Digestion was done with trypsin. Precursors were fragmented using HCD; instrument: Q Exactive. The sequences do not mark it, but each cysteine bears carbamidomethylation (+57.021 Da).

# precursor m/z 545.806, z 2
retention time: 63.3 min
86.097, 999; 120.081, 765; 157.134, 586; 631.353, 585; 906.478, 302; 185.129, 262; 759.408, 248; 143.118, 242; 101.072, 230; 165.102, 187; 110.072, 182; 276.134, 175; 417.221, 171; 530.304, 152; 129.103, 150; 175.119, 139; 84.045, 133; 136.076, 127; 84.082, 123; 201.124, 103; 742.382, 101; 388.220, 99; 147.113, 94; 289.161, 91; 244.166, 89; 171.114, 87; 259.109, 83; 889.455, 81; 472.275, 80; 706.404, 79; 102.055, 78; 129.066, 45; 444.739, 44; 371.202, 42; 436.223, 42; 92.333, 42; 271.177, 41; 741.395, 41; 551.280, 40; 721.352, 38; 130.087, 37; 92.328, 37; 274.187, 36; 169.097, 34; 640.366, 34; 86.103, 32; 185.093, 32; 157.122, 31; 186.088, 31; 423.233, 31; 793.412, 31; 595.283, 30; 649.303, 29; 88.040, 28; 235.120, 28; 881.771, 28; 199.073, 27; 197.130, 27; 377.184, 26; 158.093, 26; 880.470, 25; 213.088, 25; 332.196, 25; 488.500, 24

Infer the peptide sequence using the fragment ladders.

Precursor record: m/z 545.806 | charge 2+ | neutral mass 1089.597 Da.

y-ion ladder, read starting at the C-terminus, from H2O plus a proton (19.018):
y1 175.119: +156.101 = R
y2 289.161: +114.042 = N
y3 417.221: +128.060 = Q
y4 530.304: +113.083 = L/I
y5 631.353: +101.049 = T
y6 759.408: +128.055 = Q
y7 906.478: +147.070 = F
End of the y ladder to MH+: 184.13 = a gap that fits A + L/I (order open)

Start at 1.007 (a proton) and follow the b series from the N-terminus:
b2 185.129: +184.122 = a gap that fits A + L/I (order open)
b3 332.196: +147.067 = F

These steps get as far as {184.122}FQTLQNR, leaving the gaps open. L = Leu or Ile.

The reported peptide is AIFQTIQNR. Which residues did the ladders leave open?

184.122 Da is AI, whose residues add up to 184.121.
Calculated mass 1089.593 Da; observed 1089.597 Da.

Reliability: secure, 99%
Peak identities: y1+ 175.119 | y2+ 289.161 | y3+ 417.221 | y4+ 530.304 | y5+ 631.353 | y6+ 759.408 | y7+ 906.478 | b2+ 185.129 | b3+ 332.196 | y1-NH3+ 158.093 | y6-H2O+ 741.395 | y6-NH3+ 742.382 | y6-H2O++ 371.202 | y7-NH3+ 889.455 | y7-H2O++ 444.739 | a2+ 157.134 | int. FQ 276.134 | int. FQT 377.184 | Q-NH3 immonium 84.045 | L/I immonium 86.097 | Q immonium 101.072 | F immonium 120.081